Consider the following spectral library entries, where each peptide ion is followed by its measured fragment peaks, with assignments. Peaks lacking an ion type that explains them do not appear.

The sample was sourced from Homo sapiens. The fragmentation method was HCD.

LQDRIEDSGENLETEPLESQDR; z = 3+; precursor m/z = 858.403
187.073 32 int GE
243.134 45 int IE
244.094 34 int QD
344.184 37 int LET
422.713 82 y7^2+
505.239 217 y4
629.291 61 b11^2+
634.279 137 y5
747.364 74 y6
755.409 52 b6
844.417 999 y7
870.434 162 b7
973.451 146 y8
1074.508 315 y9
1143.531 250 b10
1203.554 65 y10
1257.583 295 b11
1729.789 70 b15
Estimated probability: 0.99

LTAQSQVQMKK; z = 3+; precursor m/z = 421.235
129.102 593 y1-18
130.086 194 y1-17
145.097 503 int TA-28
147.112 256 y1
155.081 289 int TA-18
173.092 494 int TA
187.144 528 a2
197.127 131 b2-18
200.102 413 int AQ
215.138 332 b2
216.098 170 int QS
228.133 149 int QV
257.196 47 y2-18
260.142 77 int MK
275.207 247 y2
406.249 247 y3
424.735 142 y7^2+
479.759 304 y8-18^2+
480.256 494 y8-17^2+
488.765 197 y8^2+
516.291 125 y4-18
517.279 158 y4-17
524.286 666 y9^2+
534.306 312 y4
566.296 145 y10-17^2+
574.806 588 y10^2+
633.372 355 y5
744.409 50 y6-17
761.436 234 y6
831.432 149 y7-17
848.463 999 y7
959.494 223 y8-17
976.527 213 y8
Estimated probability: 0.99